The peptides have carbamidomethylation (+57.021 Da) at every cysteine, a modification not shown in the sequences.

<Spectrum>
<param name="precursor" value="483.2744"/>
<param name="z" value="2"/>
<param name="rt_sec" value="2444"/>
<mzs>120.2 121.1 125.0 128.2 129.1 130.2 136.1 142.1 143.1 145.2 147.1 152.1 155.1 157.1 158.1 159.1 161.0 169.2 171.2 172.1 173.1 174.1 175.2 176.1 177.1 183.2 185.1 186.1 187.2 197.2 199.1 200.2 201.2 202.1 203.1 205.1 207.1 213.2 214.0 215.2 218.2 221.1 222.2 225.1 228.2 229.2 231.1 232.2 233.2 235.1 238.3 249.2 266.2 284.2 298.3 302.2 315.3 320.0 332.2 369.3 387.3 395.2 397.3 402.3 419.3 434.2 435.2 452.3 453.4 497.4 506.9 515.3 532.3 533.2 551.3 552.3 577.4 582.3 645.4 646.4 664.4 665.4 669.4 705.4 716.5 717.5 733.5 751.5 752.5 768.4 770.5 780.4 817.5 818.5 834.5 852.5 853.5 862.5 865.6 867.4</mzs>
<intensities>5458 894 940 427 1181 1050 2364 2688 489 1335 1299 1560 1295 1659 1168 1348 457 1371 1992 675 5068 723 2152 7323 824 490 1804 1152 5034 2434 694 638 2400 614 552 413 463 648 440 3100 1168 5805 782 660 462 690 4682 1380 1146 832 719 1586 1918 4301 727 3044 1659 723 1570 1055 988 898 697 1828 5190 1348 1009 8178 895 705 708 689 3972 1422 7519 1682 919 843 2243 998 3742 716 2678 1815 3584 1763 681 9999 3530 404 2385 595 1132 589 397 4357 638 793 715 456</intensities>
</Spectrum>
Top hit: LTSLVGYGR - 99%
Elemental formula: C43H72N12O13
Precursor mass error: +0.1 ppm
Share of listed intensity explained: 40%
Cleavages seen: 8 of 8
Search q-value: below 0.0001
Taxon: Mycolicibacterium smegmatis
Measured neutral mass: 964.534 Da
Stretches of unproven order: none
Interpreted peaks:
ion	m/z
immonium Y	136.1
y1-H2O+	157.1
y1+	175.2
a2+	187.2
b2-H2O+	197.2
b2+	215.2
y2+	232.2
b3-H2O+	284.2
b3+	302.2
y3+	395.2
b4-H2O+	397.3
y4+	452.3
y4+ isotope	453.4
y5+	551.3
y5+ isotope	552.3
y6+	664.4
y6+ isotope	665.4
b7-H2O+	716.5
b7-H2O+ isotope	717.5
y7-H2O+	733.5
y7+	751.5
y7+ isotope	752.5
y8-H2O+	834.5
y8+	852.5
y8+ isotope	853.5

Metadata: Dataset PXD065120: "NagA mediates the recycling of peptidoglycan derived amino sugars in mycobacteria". Organism of origin: Mycolicibacterium smegmatis. Conditions of this sample: material: whole cells; medium: Middlebrook 7H9; time: mid-exponential phase (OD600 0.8); genotype: wild type. Proteolysis was carried out with trypsin. Measurements were performed with Orbitrap Fusion as the instrument. Fragments were measured at unit resolution, so match them within 0.5 m/z.